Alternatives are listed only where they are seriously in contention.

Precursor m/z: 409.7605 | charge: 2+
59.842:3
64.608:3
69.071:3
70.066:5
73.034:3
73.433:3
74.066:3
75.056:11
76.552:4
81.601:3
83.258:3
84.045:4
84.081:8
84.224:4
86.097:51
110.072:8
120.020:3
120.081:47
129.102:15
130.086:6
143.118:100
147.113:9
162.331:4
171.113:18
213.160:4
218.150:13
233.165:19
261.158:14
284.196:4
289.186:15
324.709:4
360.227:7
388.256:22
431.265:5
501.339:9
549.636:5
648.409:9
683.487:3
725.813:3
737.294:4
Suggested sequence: GIFIVAAK
Confidence: 0.99
PTMs: none | Molecular formula: C40H67N9O9 | Monoisotopic mass: 817.5062 Da | Precursor mass error: +0.3 ppm | Share of listed intensity explained: 83% | Protein's organism: Diaphorina citri | Neutral mass: 817.506 Da
Marked peaks: 147.11 y1+, 218.15 y2+, 289.19 y3+, 388.26 y4+, 501.34 y5+, 648.41 y6+, 324.71 y6++, 171.11 b2+, 431.27 b4+, 129.10 y1-H2O+, 130.09 y1-NH3+, 143.12 a2+, 213.16 internal IV, 233.17 internal IF-CO, 261.16 internal IF, 284.20 internal IVA, 360.23 internal FIV, 84.08 immonium K-NH3, 86.10 immonium L/I, 120.08 immonium F

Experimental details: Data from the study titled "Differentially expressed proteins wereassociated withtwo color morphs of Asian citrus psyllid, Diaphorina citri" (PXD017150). Organism of origin: Diaphorina citri. The peptides come from proteins digested with trypsin. The instrument used was Q Exactive.